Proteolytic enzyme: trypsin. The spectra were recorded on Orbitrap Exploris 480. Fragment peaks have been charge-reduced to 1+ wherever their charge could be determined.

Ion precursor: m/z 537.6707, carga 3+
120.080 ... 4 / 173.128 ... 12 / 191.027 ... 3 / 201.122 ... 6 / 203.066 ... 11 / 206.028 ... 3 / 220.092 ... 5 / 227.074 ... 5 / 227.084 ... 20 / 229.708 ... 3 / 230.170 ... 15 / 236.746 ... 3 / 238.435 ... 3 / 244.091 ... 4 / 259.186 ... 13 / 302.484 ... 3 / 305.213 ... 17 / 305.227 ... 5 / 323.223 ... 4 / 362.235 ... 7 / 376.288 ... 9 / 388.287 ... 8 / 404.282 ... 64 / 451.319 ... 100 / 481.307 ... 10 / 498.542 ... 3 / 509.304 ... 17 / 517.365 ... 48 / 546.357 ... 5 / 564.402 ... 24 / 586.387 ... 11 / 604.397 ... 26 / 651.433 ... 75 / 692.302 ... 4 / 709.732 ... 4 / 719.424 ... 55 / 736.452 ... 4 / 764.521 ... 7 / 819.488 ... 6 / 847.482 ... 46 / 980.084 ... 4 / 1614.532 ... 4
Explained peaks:
451.319  y1
651.433  y3
404.282  b1
719.424  b4
517.365  b2
847.482  b5
604.397  b3
564.402  y2
305.213  cleaved tag
173.128  int(LS-CO)
203.066  int(SD)
586.387  b3-H2O
376.288  a1
764.521  y4
201.122  int(LS)
819.488  a5
244.091  int(DQ)
First choice: (tmtpro)-VLSDQLSLK(tmtpro)
ID confidence: near certain, 99%
Mods: a TMTpro tag on the N-terminus and a TMTpro tag on K9; Elemental formula: C60[13C]14H129N13[15N]4O21; Intensity explained: 77%; Cleavages seen: 8 of 8; Precursor neutral mass: 1609.990 Da